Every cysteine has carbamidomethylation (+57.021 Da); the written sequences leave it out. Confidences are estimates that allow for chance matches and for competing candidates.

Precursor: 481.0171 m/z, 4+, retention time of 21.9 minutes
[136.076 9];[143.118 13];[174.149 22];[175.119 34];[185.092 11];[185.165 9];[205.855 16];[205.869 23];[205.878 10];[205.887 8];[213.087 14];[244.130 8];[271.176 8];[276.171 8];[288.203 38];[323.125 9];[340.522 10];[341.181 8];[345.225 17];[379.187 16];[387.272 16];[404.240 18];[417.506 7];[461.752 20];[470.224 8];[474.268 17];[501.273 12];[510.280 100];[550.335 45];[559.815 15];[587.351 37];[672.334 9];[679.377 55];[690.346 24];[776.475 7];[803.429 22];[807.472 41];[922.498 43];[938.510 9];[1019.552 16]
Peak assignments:
| m/z | ion |
|---|---|
| 136.08 | imm. Y |
| 175.12 | y1 |
| 185.09 | PD-CO internal |
| 213.09 | PD internal |
| 244.13 | b4-NH3++ |
| 271.18 | y2-NH3 |
| 276.17 | b2 |
| 288.20 | y2 |
| 340.52 | y8+++ |
| 341.18 | PDK internal |
| 387.27 | y3 |
| 404.24 | y6++ |
| 461.75 | y7++ |
| 470.22 | PDKE internal |
| 501.27 | y8-H2O++ |
| 510.28 | y8++ |
| 550.34 | y4 |
| 559.82 | y9++ |
| 672.33 | b6-H2O |
| 679.38 | y5 |
| 690.35 | b6 |
| 803.43 | b7 |
| 807.47 | y6 |
| 922.50 | y7 |
| 1019.55 | y8 |
Likeliest peptide: FKVEEGIVPDKEYVLR - very strong
Modified residues: none
Calculated mass: 1920.0357 Da
Share of listed intensity explained: 73%
Cleavages seen: 11 of 15
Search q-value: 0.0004
Protein match: Titin (Ttn, A2ASS6)
Location: 16133-16148
Species: Mus musculus
Precursor neutral mass: 1920.039 Da
Order not fixed by the main ion series: F1-K2, V3-G6

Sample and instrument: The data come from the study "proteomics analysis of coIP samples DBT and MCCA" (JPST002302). Sample from Mus musculus. Experimental condition: treatment: IgG control pull-down. Proteins were subjected to digestion with trypsin. Which instrument and fragmentation? Q Exactive and HCD.